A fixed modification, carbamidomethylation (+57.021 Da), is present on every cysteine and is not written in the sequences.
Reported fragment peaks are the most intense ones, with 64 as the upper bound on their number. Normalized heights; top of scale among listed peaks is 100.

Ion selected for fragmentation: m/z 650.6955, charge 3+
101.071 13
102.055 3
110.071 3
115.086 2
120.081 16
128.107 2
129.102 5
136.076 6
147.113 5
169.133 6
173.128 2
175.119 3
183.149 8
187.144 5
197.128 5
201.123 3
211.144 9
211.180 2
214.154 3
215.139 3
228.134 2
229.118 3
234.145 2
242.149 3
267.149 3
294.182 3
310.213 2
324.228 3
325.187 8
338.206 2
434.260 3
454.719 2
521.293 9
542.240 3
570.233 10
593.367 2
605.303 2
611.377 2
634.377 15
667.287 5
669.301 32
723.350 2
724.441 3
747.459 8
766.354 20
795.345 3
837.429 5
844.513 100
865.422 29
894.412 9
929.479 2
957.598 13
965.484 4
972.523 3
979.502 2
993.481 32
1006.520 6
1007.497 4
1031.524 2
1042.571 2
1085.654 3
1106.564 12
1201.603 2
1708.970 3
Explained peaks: y1 +K = 147.113, y2 +S = 234.145, y4 +SL = 434.260, y5 +S = 521.293, y6 +I = 634.377, y7 +L = 747.459, y8 +P = 844.513, y9 +L = 957.598, y10 +Q = 1085.654, b5 = 570.233, b6 +V = 669.301, b7 +P = 766.354, b8 +V = 865.422, b9 +Q = 993.481, b10 +L = 1106.564, y1-H2O = 129.102, b6-CH4SO = 605.303, b9-CH4SO = 929.479, b10-CH4SO = 1042.571, a5 = 542.240, a8 = 837.429, a9 = 965.484, internal-VP-CO = 169.133, internal-IS-CO = 173.128, internal-LP-CO = 183.149, internal-VP = 197.128, internal-IS = 201.123, internal-LP = 211.144, internal-QL-CO = 214.154, internal-VQ = 228.134, internal-QL = 242.149, internal-LPL = 324.228, internal-PVQ = 325.187, internal-PLISSL = 611.377, Q immonium = 101.071, E immonium = 102.055, H immonium = 110.071
Peptide call: GEM[Oxidation]HVVPVQLPLISSLSK, probability 99%
Modified residues: oxidation on M3 | Chemical formula: C87H148N22O26S | Backbone bonds with an ion: 12 of 17 | Order taken from the database: G1-V5, S15-L16

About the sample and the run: Species sampled: Nicotiana benthamiana. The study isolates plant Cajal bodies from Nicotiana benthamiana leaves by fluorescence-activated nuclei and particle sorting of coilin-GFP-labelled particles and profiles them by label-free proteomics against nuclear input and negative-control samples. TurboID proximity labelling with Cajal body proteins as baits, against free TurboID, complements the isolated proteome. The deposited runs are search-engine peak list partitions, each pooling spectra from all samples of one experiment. Recorded for this sample: material: leaf nuclear fractions and isolated Cajal bodies; extract: fluorescence-activated sorted nuclei and particles, crosslink reversed; method: label-free, Orbitrap Exploris 480, top20 HCD; pooled peak list. For digestion, trypsin was used. Note that fragments of known charge are reported as if singly charged.